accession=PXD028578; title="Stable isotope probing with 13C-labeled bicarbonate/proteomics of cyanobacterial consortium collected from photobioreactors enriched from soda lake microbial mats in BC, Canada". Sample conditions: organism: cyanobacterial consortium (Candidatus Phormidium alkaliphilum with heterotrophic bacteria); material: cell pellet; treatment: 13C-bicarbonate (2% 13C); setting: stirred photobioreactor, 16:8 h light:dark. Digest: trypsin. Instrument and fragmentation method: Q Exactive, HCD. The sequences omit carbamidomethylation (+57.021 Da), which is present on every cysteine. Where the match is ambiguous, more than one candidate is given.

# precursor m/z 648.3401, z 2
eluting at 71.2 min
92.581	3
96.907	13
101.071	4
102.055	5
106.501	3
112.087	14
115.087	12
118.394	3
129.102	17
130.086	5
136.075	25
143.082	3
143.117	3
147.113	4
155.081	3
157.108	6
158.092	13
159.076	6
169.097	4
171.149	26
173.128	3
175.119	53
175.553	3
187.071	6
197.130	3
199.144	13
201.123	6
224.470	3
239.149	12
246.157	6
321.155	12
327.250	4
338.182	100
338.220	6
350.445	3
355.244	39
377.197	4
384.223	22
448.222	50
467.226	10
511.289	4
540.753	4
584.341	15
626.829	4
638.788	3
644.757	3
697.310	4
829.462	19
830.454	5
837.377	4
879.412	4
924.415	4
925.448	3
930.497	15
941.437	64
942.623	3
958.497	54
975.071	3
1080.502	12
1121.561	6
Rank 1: VVRPFTEEYR, near certain
Modifications: none; Chemical formula: C59H90N16O17; Mass error: -1.0 ppm; Stretches of unproven order: P4-F5, T6-E7
Explained peaks: y2 = 338.182; y7 = 941.437; b8 = 958.497; y1 = 175.119; b3 = 355.244; a2 = 171.149; imm Y = 136.075; b7 = 829.462; a8 = 930.497; imm R-17 = 112.087; b2 = 199.144; y1-17 = 158.092; y8-17 = 1080.502; y2-17 = 321.155; y3 = 467.226; y1-18 = 157.108; b9 = 1121.561; b3-17 = 338.220; imm E = 102.055; y8-17^2 = 540.753; a3 = 327.250; y5 = 697.310; y7-17 = 924.415